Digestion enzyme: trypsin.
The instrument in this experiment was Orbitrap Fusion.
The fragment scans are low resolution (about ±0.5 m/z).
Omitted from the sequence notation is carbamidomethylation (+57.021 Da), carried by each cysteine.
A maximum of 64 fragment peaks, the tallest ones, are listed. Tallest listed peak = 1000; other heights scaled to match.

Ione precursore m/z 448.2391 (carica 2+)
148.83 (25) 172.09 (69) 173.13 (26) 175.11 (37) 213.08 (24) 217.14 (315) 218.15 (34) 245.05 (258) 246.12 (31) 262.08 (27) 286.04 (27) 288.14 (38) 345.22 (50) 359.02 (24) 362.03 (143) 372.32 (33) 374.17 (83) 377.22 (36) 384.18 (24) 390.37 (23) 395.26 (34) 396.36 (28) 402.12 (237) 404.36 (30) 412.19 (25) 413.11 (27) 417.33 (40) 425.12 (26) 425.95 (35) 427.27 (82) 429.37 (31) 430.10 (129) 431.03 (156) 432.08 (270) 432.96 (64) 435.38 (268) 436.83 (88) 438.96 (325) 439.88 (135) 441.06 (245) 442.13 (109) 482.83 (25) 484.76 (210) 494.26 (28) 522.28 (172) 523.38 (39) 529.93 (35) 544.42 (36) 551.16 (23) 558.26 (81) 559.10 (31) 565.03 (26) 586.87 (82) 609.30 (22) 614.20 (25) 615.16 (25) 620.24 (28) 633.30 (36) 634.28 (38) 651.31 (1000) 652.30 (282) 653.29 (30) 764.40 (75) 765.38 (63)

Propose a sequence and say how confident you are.
MIEAYLR
ID confidence: 98%

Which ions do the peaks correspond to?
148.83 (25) [unassigned] 172.09 (69) [unassigned] 173.13 (26) [unassigned] 175.11 (37) [y1] 213.08 (24) [unassigned] 217.14 (315) [a2] 218.15 (34) [unassigned] 245.05 (258) [b2] 246.12 (31) [unassigned] 262.08 (27) [unassigned] 286.04 (27) [unassigned] 288.14 (38) [y2] 345.22 (50) [unassigned] 359.02 (24) [unassigned] 362.03 (143) [unassigned] 372.32 (33) [unassigned] 374.17 (83) [b3] 377.22 (36) [unassigned] 384.18 (24) [unassigned] 390.37 (23) [unassigned] 395.26 (34) [unassigned] 396.36 (28) [unassigned] 402.12 (237) [unassigned] 404.36 (30) [unassigned] 412.19 (25) [unassigned] 413.11 (27) [unassigned] 417.33 (40) [unassigned] 425.12 (26) [unassigned] 425.95 (35) [unassigned] 427.27 (82) [b4-H2O] 429.37 (31) [unassigned] 430.10 (129) [unassigned] 431.03 (156) [unassigned] 432.08 (270) [unassigned] 432.96 (64) [unassigned] 435.38 (268) [unassigned] 436.83 (88) [unassigned] 438.96 (325) [prec-H2O²⁺] 439.88 (135) [unassigned] 441.06 (245) [unassigned] 442.13 (109) [unassigned] 482.83 (25) [unassigned] 484.76 (210) [unassigned] 494.26 (28) [unassigned] 522.28 (172) [y4] 523.38 (39) [y4 iso1] 529.93 (35) [unassigned] 544.42 (36) [unassigned] 551.16 (23) [unassigned] 558.26 (81) [unassigned] 559.10 (31) [unassigned] 565.03 (26) [unassigned] 586.87 (82) [unassigned] 609.30 (22) [unassigned] 614.20 (25) [unassigned] 615.16 (25) [unassigned] 620.24 (28) [unassigned] 633.30 (36) [y5-H2O] 634.28 (38) [y5-NH3] 651.31 (1000) [y5] 652.30 (282) [y5 iso1] 653.29 (30) [unassigned] 764.40 (75) [y6] 765.38 (63) [unassigned]